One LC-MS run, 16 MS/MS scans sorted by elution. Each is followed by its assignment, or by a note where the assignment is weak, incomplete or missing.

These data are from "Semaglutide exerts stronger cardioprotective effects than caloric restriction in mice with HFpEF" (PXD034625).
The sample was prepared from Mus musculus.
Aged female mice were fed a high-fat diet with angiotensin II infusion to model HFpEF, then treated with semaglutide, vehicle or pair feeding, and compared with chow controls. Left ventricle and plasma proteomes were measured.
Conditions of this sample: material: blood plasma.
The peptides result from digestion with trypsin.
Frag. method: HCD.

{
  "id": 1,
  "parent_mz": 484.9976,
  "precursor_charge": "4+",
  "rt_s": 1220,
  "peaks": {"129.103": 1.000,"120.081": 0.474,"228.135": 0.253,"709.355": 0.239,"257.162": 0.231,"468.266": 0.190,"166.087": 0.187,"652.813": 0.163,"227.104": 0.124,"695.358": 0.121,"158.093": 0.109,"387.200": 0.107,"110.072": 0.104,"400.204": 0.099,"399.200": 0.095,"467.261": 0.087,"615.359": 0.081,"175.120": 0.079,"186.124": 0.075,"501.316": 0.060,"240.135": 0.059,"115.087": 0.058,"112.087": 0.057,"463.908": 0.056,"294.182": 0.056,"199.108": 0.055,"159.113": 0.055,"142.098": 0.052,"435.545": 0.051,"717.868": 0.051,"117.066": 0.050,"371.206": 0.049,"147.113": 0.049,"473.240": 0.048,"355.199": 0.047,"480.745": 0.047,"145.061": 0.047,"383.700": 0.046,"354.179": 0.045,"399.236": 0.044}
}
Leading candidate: SGKNPN[-17.0265]HFRPEGLPEKF (unlikely, 30%); else none of these (likely, 70%)
Measured neutral mass: 1935.961 Da
Peak labels: y1 = 166.087, y2 = 294.182, b2 = 145.061, b4 = 387.200, b12^2+ = 652.813, b12^3+ = 435.545, b13^2+ = 709.355, b13^3+ = 473.240, a2 = 117.066, prec-NH3^4+ = 480.745, internal PEK = 355.199, imm(H) = 110.072, imm(R-NH3) = 112.087, imm(F) = 120.081

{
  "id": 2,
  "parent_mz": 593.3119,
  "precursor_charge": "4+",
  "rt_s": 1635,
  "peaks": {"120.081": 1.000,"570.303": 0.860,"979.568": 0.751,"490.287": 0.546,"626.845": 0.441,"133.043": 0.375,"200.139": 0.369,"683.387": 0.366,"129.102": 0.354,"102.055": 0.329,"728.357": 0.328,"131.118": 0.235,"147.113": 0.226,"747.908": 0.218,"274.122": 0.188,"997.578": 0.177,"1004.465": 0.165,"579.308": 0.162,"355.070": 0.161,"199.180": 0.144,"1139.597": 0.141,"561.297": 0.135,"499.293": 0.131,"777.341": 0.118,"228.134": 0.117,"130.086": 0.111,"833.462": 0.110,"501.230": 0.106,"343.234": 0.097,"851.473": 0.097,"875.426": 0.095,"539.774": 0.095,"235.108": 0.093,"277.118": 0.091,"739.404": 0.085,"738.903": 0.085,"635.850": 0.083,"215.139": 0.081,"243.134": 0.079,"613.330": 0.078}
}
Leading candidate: no peptide assigned
Measured neutral mass: 2369.218 Da

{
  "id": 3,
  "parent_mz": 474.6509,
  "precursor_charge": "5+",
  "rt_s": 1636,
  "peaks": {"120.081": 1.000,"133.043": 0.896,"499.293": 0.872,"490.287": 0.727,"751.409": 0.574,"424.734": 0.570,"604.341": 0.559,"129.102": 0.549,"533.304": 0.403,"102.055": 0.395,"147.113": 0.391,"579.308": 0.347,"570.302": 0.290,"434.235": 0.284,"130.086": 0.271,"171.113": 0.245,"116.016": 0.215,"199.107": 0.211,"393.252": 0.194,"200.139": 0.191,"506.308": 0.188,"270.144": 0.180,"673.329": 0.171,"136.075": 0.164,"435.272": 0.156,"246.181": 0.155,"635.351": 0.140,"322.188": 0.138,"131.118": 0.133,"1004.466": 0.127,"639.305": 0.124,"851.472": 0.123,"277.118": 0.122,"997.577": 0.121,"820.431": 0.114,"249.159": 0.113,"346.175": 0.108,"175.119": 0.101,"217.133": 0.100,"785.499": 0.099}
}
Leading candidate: NLKQED[-18.0106]FELLC[+57.0215]PDGTRKPVK (unlikely, 20%); else NLKQEDFELLC[+57.0215]PD[-18.0106]GTRKPVK (unlikely, 5%); else NLKQE[-18.0106]DFELLC[+57.0215]PDGTRKPVK (unlikely, 5%); else none of these (likely, 70%)
Measured neutral mass: 2368.218 Da
Peak labels, assuming the first: y1 = 147.113, y2 = 246.181, y7 = 785.499, y7^2+ = 393.252, y9 = 997.577, y9^2+ = 499.293, y10^2+ = 579.308, y1-H2O = 129.102, y1-NH3 = 130.086, y9-H2O^2+ = 490.287, y10-H2O^2+ = 570.302, a2 = 200.139, imm(E) = 102.055, imm(F) = 120.081, imm(C(cam)) = 133.043

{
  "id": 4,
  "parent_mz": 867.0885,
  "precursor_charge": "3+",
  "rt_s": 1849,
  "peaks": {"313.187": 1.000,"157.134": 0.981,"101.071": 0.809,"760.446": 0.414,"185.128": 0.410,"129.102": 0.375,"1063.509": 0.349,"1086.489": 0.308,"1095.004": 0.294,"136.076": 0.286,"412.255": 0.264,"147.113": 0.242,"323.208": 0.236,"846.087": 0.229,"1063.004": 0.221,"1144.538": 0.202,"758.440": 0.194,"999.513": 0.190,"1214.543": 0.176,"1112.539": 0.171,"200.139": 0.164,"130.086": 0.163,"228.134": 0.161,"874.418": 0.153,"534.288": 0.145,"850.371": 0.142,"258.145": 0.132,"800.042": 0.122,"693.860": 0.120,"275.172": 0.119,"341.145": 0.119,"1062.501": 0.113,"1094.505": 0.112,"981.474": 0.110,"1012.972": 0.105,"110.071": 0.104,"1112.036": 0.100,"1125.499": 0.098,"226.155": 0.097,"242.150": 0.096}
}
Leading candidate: AIQVYYNPDQPPKP[+15.9949]GMIDSATQK with a sodium ion in place of a proton (+21.982 Da) (unlocalised) (possible, 45%); else AIQVYYNPDQPPKPGM[+15.9949]IDSATQK + a sodium ion in place of a proton (+21.982 Da) (site open) (possible, 40%)
Measured neutral mass: 2598.244 Da
Peak labels, assuming the first: y1 = 147.113, y2 = 275.172, y5 = 534.288, y10 = 1063.509, y16^2+ = 874.418, y18^2+ = 1012.972, y19^2+ = 1094.505, b2 = 185.128, b3 = 313.187, b4 = 412.255, b9 = 1086.489, b10 = 1214.543, y1-H2O = 129.102, y1-NH3 = 130.086, y2-NH3 = 258.145, a2 = 157.134, internal QV-CO = 200.139, internal PK = 226.155, internal QV = 228.134, internal IQ = 242.150, internal PPK = 323.208, imm(Q) = 101.071, imm(Y) = 136.076

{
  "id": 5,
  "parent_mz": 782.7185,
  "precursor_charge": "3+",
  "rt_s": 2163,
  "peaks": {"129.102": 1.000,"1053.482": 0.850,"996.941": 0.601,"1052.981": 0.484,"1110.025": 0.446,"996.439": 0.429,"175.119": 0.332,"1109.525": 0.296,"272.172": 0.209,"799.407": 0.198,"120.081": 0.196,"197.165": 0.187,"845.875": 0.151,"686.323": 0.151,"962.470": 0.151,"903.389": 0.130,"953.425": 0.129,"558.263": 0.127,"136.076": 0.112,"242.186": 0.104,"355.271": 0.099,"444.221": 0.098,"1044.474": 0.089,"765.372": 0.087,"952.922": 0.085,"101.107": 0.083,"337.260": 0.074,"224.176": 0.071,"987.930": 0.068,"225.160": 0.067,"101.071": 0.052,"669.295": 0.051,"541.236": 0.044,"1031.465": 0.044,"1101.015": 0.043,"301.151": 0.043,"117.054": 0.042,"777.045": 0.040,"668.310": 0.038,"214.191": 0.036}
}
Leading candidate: KLISVDTEQSNFYLQNGPDR + a sodium ion in place of a proton (+21.982 Da) (site open) (probable, 90%)
Measured neutral mass: 2345.134 Da
Peak labels: y1 = 175.119, y4 = 444.221, y5 = 558.263, y6 = 686.323, y7 = 799.407, y8 = 962.470, y14^2+ = 845.875, y15^2+ = 903.389, y16^2+ = 952.922, y17^2+ = 996.439, y18^2+ = 1052.981, b2 = 242.186, b3 = 355.271, y5-NH3 = 541.236, y6-H2O = 668.310, y6-NH3 = 669.295, y17-NH3^2+ = 987.930, y18-NH3^2+ = 1044.474, y19-NH3^2+ = 1101.015, b2-H2O = 224.176, b2-NH3 = 225.160, b3-H2O = 337.260, b13-H2O^2+ = 765.372, a1 = 101.107, a2 = 214.191, prec-NH3^3+ = 777.045, imm(Q) = 101.071, imm(F) = 120.081, imm(Y) = 136.076, y16^2+ 13C = 953.425, y17^2+ 13C = 996.941, y18^2+ 13C = 1053.482

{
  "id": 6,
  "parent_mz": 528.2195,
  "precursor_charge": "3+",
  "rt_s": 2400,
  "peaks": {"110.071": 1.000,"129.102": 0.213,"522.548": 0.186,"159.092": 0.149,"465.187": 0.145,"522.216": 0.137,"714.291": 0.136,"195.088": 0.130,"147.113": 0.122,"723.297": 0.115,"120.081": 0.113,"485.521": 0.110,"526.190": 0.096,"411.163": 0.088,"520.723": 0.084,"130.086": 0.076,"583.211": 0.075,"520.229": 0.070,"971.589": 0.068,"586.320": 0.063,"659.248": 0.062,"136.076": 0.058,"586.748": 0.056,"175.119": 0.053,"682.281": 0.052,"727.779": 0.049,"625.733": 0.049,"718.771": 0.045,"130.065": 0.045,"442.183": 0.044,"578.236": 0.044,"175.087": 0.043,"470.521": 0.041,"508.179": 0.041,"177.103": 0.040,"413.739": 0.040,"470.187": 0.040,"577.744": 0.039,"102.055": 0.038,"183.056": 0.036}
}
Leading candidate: none found
Measured neutral mass: 1581.637 Da

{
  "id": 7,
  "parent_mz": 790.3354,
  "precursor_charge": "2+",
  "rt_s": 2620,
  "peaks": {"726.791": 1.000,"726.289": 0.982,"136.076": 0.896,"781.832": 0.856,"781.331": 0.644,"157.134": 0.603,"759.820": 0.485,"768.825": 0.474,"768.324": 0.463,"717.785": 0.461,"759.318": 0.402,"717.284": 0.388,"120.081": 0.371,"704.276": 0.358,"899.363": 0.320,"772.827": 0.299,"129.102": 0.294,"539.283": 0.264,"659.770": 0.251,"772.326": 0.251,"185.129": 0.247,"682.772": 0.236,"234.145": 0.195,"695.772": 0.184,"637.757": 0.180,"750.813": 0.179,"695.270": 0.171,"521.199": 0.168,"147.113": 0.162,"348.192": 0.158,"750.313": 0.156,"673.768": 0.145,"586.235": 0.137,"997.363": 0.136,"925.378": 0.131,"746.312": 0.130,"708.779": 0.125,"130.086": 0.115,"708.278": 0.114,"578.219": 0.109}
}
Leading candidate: ALYFEYTDGTFSK with a calcium ion in place of two protons (+37.947 Da); the site is not settled (possible, 40%); else none of these (possible, 60%)
Measured neutral mass: 1578.656 Da
Peak labels: y1 = 147.113, y2 = 234.145, y5 = 539.283, b2 = 185.129, b3 = 348.192, y1-H2O = 129.102, y1-NH3 = 130.086, y12-NH3^2+ = 746.312, a2 = 157.134, prec-H2O^2+ = 781.331, imm(F) = 120.081, imm(Y) = 136.076, prec-H2O^2+ 13C = 781.832

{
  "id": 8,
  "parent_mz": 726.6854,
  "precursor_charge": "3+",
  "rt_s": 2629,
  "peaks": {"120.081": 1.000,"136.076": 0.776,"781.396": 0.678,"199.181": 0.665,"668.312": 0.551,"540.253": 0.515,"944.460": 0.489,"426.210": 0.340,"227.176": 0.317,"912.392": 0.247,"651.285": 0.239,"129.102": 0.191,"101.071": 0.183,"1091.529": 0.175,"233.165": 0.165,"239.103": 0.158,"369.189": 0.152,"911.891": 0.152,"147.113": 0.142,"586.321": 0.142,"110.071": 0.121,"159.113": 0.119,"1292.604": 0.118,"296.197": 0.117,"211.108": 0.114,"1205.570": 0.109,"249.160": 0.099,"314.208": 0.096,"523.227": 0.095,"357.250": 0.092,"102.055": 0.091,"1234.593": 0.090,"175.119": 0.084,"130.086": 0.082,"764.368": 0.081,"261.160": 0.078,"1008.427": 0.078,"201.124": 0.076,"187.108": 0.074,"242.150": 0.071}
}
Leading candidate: LISVDTEQSNFYLQNGPD[-18.0106]R (probable, 85%); else none of these (unlikely, 15%)
Modified residues: dehydration on D18
Monoisotopic mass: 2177.0389 Da
Bonds covered: 12 of 18
Measured neutral mass: 2177.034 Da
Peak labels: y1 = 175.119, y3 = 369.189, y4 = 426.210, y5 = 540.253, y6 = 668.312, y7 = 781.396, y8 = 944.460, y9 = 1091.529, y10 = 1205.570, y11 = 1292.604, b2 = 227.176, b3 = 314.208, b11 = 1234.593, y5-NH3 = 523.227, y6-NH3 = 651.285, y7-NH3 = 764.368, b3-H2O = 296.197, a2 = 199.181, internal SV-CO = 159.113, internal SV = 187.108, internal IS = 201.124, internal LQ = 242.150, imm(Q) = 101.071, imm(E) = 102.055, imm(F) = 120.081, imm(Y) = 136.076

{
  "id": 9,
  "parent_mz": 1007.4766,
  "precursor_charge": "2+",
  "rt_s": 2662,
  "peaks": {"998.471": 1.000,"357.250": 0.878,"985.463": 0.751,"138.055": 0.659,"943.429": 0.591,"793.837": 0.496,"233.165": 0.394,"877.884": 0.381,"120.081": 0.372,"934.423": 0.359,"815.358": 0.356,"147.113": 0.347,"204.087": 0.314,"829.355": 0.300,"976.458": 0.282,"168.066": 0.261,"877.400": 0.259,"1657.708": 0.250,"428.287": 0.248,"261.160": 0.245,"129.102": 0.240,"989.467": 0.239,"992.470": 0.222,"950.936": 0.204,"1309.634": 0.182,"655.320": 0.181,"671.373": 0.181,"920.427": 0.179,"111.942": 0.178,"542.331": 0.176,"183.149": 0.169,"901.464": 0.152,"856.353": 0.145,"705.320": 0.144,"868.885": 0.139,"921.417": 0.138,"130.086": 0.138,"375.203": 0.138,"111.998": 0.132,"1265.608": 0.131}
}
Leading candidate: unassigned
Measured neutral mass: 2012.939 Da

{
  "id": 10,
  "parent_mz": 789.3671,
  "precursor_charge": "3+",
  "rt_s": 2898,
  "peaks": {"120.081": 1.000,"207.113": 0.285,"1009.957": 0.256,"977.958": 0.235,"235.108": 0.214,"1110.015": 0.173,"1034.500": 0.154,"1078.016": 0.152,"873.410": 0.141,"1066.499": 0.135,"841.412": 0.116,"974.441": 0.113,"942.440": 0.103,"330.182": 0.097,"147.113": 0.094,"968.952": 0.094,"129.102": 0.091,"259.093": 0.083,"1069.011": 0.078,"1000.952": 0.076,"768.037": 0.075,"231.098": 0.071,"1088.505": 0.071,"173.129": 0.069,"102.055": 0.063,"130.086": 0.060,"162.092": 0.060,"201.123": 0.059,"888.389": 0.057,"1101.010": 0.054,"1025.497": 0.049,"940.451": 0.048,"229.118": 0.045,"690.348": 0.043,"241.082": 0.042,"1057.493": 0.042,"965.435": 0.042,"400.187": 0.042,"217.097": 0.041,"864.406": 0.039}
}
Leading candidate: FSIASDYRLEEDVLPEM[+15.9949]GIK, carrying a calcium ion in place of two protons (+37.947 Da) at an undetermined site (unlikely, 35%); else none of these (likely, 65%)
Measured neutral mass: 2365.079 Da
Peak labels: y1 = 147.113, y14^2+ = 873.410, y16^2+ = 974.441, y17^2+ = 1009.957, y18^2+ = 1066.499, y19^2+ = 1110.015, b2 = 235.108, b8 = 940.451, y1-H2O = 129.102, y1-NH3 = 130.086, y14-CH4SO^2+ = 841.412, y14-H2O^2+ = 864.406, y16-CH4SO^2+ = 942.440, y16-H2O^2+ = 965.435, y17-CH4SO^2+ = 977.958, y17-H2O^2+ = 1000.952, y18-CH4SO^2+ = 1034.500, y18-H2O^2+ = 1057.493, y19-CH4SO^2+ = 1078.016, y19-H2O^2+ = 1101.010, b2-H2O = 217.097, b3-H2O = 330.182, a2 = 207.113, prec-CH4SO^3+ = 768.037, internal SI-CO = 173.129, internal SI = 201.123, internal EE-CO = 231.098, internal EE-H2O = 241.082, internal EE = 259.093, imm(E) = 102.055, imm(F) = 120.081

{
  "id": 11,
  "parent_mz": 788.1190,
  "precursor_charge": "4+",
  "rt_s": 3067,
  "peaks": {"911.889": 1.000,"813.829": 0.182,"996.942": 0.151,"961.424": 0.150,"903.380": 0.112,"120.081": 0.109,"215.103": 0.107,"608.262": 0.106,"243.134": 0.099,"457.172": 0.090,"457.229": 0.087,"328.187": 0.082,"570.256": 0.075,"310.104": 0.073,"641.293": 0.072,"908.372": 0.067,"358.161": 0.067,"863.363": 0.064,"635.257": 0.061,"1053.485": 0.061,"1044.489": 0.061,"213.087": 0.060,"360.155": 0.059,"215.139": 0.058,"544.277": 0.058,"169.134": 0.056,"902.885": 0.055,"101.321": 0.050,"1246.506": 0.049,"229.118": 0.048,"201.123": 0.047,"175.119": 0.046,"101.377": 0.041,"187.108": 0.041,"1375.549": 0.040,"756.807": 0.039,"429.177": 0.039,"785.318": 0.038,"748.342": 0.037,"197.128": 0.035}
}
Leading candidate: VDLEIS[+27.9949]PDFLAVPVGGHENSHC[+57.0215]IC[+57.0215]GNER (likely, 65%); else none of these (unlikely, 35%)
Measured neutral mass: 3148.447 Da
Peak labels: y1 = 175.119, y5 = 635.257, y6 = 748.342, y7 = 908.372, y10 = 1246.506, y11 = 1375.549, y12^2+ = 756.807, y13^2+ = 785.318, y14^2+ = 813.829, y15^2+ = 863.363, y16^2+ = 911.889, y16^3+ = 608.262, y17^2+ = 961.424, y18^2+ = 996.942, y19^2+ = 1053.485, b2 = 215.103, b3 = 328.187, b4 = 457.229, b9 = 1044.489, y16-H2O^2+ = 902.885, y16-NH3^2+ = 903.380, a2 = 187.108, internal VP-CO = 169.134, internal VP = 197.128, internal DL-CO = 201.123, internal S[+27.9949]P = 213.087, internal LE-CO = 215.139, internal DL = 229.118, internal LE = 243.134, internal DLE = 358.161, internal PDF = 360.155, internal PDFLA = 544.277, imm(F) = 120.081

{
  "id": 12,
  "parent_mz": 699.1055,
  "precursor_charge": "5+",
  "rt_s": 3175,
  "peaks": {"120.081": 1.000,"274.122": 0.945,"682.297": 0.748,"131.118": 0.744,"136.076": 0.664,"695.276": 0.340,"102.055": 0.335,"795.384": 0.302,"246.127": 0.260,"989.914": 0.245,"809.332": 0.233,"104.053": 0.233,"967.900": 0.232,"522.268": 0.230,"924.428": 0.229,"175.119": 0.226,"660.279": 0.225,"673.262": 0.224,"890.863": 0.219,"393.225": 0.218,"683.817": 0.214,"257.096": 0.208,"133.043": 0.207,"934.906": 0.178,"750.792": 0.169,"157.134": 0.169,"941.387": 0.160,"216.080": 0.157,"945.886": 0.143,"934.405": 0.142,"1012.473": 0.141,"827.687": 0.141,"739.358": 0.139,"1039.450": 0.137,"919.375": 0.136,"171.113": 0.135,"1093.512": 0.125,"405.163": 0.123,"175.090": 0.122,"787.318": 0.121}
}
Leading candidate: LC[+57.0215]MAALSHQPQEFPTYVEPTNDEIC[+57.0215]EAFR plus a calcium ion in place of two protons (+37.947 Da), site not determined (probable, 90%)
Measured neutral mass: 3490.491 Da
Peak labels: y1 = 175.119, y3 = 393.225, y4 = 522.268, y5 = 682.297, y6 = 795.384, y7 = 924.428, y8 = 1039.450, y13^2+ = 809.332, y14^2+ = 890.863, y15^2+ = 941.387, y16^2+ = 989.914, b2 = 274.122, b3 = 405.163, b9 = 1012.473, b12^2+ = 683.817, y12-H2O^2+ = 750.792, a2 = 246.127, imm(E) = 102.055, imm(M) = 104.053, imm(F) = 120.081, imm(C(cam)) = 133.043, imm(Y) = 136.076

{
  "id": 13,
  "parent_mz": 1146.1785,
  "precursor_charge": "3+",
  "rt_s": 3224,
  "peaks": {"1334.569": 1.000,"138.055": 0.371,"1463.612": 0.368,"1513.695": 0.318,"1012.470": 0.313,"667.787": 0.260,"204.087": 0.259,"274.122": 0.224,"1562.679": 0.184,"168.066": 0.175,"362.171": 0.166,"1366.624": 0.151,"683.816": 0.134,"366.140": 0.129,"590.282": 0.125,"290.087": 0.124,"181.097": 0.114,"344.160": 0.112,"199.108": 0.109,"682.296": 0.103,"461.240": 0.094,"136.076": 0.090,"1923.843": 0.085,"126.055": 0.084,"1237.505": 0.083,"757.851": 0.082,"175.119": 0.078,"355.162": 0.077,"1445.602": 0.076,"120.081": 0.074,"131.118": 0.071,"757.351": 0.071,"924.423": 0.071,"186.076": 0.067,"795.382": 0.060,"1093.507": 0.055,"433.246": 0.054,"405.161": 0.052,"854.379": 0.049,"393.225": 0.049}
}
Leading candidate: LC[+57.0215]MAALSHQPQEFPTYVEPTN[-17.0265]DEIC[+57.0215]EAFR (likely, 70%); else none of these (unlikely, 30%)
Measured neutral mass: 3435.514 Da
Peak labels: y1 = 175.119, y3 = 393.225, y5 = 682.296, y6 = 795.382, y7 = 924.423, y10 = 1237.505, y11 = 1334.569, y11^2+ = 667.787, y12 = 1463.612, y13 = 1562.679, y16 = 1923.843, b2 = 274.122, b3 = 405.161, b9 = 1012.470, b12 = 1366.624, b12^2+ = 683.816, b13 = 1513.695, b13^2+ = 757.351, y12-H2O = 1445.602, internal PT-H2O = 181.097, internal PT = 199.108, internal PTY-H2O = 344.160, internal PQE = 355.162, internal PTY = 362.171, internal PTYV = 461.240, internal PTYVE = 590.282, imm(F) = 120.081, imm(Y) = 136.076, b13^2+ 13C = 757.851

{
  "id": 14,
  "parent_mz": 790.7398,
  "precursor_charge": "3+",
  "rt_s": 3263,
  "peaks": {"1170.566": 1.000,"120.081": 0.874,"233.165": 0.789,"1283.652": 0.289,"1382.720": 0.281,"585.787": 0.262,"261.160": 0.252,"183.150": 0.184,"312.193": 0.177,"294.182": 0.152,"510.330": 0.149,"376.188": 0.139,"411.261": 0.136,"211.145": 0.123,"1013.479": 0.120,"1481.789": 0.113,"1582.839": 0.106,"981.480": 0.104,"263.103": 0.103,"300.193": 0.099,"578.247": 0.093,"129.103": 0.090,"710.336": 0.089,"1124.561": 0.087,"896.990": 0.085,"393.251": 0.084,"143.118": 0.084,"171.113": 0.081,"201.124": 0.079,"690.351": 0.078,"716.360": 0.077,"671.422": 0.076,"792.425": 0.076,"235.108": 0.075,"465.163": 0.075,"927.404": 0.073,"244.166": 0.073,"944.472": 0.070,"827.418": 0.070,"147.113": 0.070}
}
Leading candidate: LFDSDPITVVLPEEVS[+27.9949]KDNPK (probable, 85%); else none of these (unlikely, 15%)
Modified residues: formylation on S16
Monoisotopic mass: 2369.2002 Da
Bonds covered: 12 of 20
Measured neutral mass: 2369.198 Da
Peak labels: y1 = 147.113, y2 = 244.166, y6 = 716.360, y8 = 944.472, y10 = 1170.566, y10^2+ = 585.787, y11 = 1283.652, y12 = 1382.720, y13 = 1481.789, y14 = 1582.839, y16^2+ = 896.990, b2 = 261.160, b3 = 376.188, b5 = 578.247, y1-H2O = 129.103, a2 = 233.165, internal PI-CO = 183.150, internal TV = 201.124, internal PI = 211.145, internal FD-CO = 235.108, internal FD = 263.103, internal PIT-H2O = 294.182, internal TVV = 300.193, internal PIT = 312.193, internal PITV = 411.261, internal FDSD = 465.163, internal PITVV = 510.330, imm(F) = 120.081

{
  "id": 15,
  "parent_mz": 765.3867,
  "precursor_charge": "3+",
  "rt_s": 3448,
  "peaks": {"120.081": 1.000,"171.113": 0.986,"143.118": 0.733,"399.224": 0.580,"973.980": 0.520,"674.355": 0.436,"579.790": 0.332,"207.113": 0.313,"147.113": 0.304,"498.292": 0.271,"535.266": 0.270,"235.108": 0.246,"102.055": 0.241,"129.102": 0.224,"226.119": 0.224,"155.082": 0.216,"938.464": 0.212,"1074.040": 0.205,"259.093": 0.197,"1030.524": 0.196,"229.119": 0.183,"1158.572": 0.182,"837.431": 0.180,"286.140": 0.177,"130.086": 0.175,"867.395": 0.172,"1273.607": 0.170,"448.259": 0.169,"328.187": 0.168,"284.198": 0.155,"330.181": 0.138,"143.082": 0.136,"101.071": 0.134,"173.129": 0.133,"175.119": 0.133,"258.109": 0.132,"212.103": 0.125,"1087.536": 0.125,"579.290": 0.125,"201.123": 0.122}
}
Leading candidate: FSIASDYRLEED[-18.0106]VLPEMGIK (unlikely, 25%); else FSIASDYRLE[-18.0106]EDVLPEMGIK (unlikely, 5%); else FSIASDYRLEE[-18.0106]DVLPEMGIK (unlikely, 5%); else none of these (likely, 65%)
Measured neutral mass: 2293.138 Da
Peak labels, assuming the first: y1 = 147.113, y4 = 448.259, y6 = 674.355, y14^2+ = 837.431, y16^2+ = 938.464, y17^2+ = 973.980, y18^2+ = 1030.524, y19^2+ = 1074.040, b2 = 235.108, y1-H2O = 129.102, y1-NH3 = 130.086, b3-H2O = 330.181, a2 = 207.113, imm(E) = 102.055, imm(F) = 120.081

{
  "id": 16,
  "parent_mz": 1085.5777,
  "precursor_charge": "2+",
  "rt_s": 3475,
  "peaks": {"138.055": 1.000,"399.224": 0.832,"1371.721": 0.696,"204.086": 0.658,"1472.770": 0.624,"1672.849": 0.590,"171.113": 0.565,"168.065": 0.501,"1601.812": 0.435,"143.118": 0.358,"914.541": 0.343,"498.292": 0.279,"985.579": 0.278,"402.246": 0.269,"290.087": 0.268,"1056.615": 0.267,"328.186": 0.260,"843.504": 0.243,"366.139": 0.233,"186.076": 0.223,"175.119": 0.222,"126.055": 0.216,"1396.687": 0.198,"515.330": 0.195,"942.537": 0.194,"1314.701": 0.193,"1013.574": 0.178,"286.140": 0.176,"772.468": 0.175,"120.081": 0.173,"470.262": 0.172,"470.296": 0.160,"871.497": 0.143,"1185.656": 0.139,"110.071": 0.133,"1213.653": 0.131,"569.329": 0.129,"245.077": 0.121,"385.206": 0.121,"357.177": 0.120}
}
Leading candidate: AVLDVAETGT[+27.9949]EAAAATGVIGGIR (probable, 85%); else none of these (unlikely, 15%)
Modified residues: formylation on T10
Monoisotopic mass: 2169.1277 Da
Bonds covered: 16 of 22
Measured neutral mass: 2169.141 Da
Peak labels: y1 = 175.119, y4 = 402.246, y5 = 515.330, y8 = 772.468, y9 = 843.504, y10 = 914.541, y11 = 985.579, y12 = 1056.615, y13 = 1185.656, y14 = 1314.701, y15 = 1371.721, y16 = 1472.770, y17 = 1601.812, y18 = 1672.849, b2 = 171.113, b4 = 399.224, b5 = 498.292, b6 = 569.329, a2 = 143.118, a5 = 470.296, internal DVA = 286.140, internal VLD = 328.186